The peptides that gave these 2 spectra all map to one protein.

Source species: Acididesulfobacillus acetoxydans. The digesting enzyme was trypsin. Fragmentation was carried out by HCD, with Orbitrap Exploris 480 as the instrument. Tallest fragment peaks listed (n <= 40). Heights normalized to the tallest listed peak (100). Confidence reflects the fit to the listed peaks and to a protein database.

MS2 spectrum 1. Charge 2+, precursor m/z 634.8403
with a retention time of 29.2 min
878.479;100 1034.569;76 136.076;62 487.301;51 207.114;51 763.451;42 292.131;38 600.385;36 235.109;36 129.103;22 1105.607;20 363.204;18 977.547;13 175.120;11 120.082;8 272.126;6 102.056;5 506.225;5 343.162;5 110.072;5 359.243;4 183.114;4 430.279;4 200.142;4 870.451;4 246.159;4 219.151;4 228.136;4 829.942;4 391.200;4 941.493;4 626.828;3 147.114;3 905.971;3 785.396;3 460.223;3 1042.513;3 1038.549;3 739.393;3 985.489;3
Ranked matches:
1. YAGVDYIGALAR - almost certain, 99%
Peaks accounted for:
m/z 136.076: immonium Y
m/z 175.120: y1
m/z 207.114: a2
m/z 228.136: int AGV
m/z 235.109: b2
m/z 246.159: y2
m/z 272.126: int GVD
m/z 292.131: b3
m/z 343.162: int AGVD
m/z 359.243: y3
m/z 363.204: a4
m/z 391.200: b4
m/z 430.279: y4
m/z 487.301: y5
m/z 506.225: b5
m/z 600.385: y6
m/z 763.451: y7
m/z 878.479: y8
m/z 977.547: y9
m/z 1034.569: y10
m/z 1105.607: y11

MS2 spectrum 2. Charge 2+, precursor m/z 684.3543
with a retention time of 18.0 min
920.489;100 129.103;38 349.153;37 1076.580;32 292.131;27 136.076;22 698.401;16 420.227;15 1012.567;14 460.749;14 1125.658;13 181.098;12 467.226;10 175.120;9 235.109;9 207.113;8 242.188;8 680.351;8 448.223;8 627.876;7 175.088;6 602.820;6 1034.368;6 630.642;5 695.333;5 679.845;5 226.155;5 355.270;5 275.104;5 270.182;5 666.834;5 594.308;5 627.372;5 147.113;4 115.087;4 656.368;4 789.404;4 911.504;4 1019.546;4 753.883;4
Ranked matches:
1. YQGVPKLDYER - almost certain, 99%
Peaks accounted for:
m/z 136.076: immonium Y
m/z 175.120: y1
m/z 226.155: int PK
m/z 242.188: int KL
m/z 275.104: b2-NH3
m/z 292.131: b2
m/z 349.153: b3
m/z 420.227: a4
m/z 448.223: b4
m/z 460.749: y7++
m/z 467.226: y3
m/z 594.308: y10-NH3++
m/z 602.820: y10++
m/z 695.333: y5
m/z 920.489: y7
m/z 1019.546: y8
m/z 1076.580: y9

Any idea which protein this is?
D-tagatose-1,6-bisphosphate aldolase subunit GatY (DEACI_0378, A0A8S0WVP0).

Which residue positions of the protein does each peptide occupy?
YAGVDYIGALAR (56-67), YQGVPKLDYER (183-193).

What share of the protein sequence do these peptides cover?
covered=23; length=291 residues; coverage=8%